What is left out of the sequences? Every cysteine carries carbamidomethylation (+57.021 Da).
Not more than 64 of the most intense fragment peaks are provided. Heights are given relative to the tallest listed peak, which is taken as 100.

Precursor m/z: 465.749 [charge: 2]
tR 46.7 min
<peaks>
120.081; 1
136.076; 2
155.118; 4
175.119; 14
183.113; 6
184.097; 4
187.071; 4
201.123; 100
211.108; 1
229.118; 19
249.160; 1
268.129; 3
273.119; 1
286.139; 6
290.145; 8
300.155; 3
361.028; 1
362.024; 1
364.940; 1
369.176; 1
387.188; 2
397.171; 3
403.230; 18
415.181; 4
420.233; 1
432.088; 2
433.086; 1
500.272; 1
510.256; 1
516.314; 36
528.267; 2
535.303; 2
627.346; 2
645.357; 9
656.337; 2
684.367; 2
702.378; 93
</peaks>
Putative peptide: N[+0.9840]LGELIDR (secure)
Chemical formula: C39H67N11O15; Protein: Vacuolar protein sorting-associated protein 53 homolog (VPS53, Q5VIR6); Protein positions: 439-446; Organism: Homo sapiens; Precursor neutral mass: 929.483 Da; Stretches of unproven order: N1-L2
Identified fragments:
<peaks>
120.081; 1 (unassigned)
136.076; 2 (unassigned)
155.118; 4 (unassigned)
175.119; 14 (y1)
183.113; 6 (unassigned)
184.097; 4 (unassigned)
187.071; 4 (internal GE)
201.123; 100 (a2)
211.108; 1 (b2-18)
229.118; 19 (b2)
249.160; 1 (unassigned)
268.129; 3 (b3-18)
273.119; 1 (y2-17)
286.139; 6 (b3)
290.145; 8 (y2)
300.155; 3 (internal LGE)
361.028; 1 (unassigned)
362.024; 1 (unassigned)
364.940; 1 (unassigned)
369.176; 1 (unassigned)
387.188; 2 (a4)
397.171; 3 (b4-18)
403.230; 18 (y3)
415.181; 4 (b4)
420.233; 1 (unassigned)
432.088; 2 (unassigned)
433.086; 1 (unassigned)
500.272; 1 (a5)
510.256; 1 (b5-18)
516.314; 36 (y4)
528.267; 2 (b5)
535.303; 2 (unassigned)
627.346; 2 (y5-18)
645.357; 9 (y5)
656.337; 2 (unassigned)
684.367; 2 (y6-18)
702.378; 93 (y6)
</peaks>

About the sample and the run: The sample material stems from Homo sapiens. Peptides were produced with trypsin as the protease. Spectra were acquired by HCD fragmentation.